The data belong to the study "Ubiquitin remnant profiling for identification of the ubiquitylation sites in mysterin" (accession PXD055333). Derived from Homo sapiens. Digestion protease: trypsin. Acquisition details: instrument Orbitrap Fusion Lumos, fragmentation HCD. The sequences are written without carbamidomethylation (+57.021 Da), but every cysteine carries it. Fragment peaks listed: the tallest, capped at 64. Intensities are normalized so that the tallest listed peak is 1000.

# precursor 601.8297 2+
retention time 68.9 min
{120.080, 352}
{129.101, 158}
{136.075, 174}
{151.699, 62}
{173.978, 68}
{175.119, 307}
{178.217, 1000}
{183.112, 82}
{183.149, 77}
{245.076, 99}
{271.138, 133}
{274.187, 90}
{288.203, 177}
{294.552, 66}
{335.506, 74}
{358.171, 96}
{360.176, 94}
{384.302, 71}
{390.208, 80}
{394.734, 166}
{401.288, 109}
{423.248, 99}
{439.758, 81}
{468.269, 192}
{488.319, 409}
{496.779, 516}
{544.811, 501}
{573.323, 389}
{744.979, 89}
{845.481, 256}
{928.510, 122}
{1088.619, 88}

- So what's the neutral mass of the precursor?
  The neutral mass is 1201.645 Da, from (m/z − 1.00728) × 2.

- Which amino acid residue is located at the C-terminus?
  Arginine [R].

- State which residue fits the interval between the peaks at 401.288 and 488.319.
  Peak-to-peak difference 87.031; matches serine (S), residue mass 87.032.

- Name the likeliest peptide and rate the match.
  [Gln->pyro-Glu]-QVFK[GG]DSLIR (firm)

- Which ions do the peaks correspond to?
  [(120.080, "F immonium"), (175.119, "y(1)"), (183.112, "a(2)"), (288.203, "y(2)"), (401.288, "y(3)"), (423.248, "y(6) 2+"), (488.319, "y(4)"), (496.779, "y(7) 2+"), (845.481, "y(6)")]

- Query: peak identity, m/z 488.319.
  What appears at m/z 488.319 is y(4), namely the last 4 residues (SLIR), charge 1+.

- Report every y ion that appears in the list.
  y1, y2, y3, y4, y6 and y7.

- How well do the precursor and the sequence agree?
  The theoretical m/z is 601.8300, which gives an error of -0.6 ppm.

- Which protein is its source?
  DNA excision repair protein ERCC-6-like (ERCC6L, Q2NKX8), residues 598 to 606.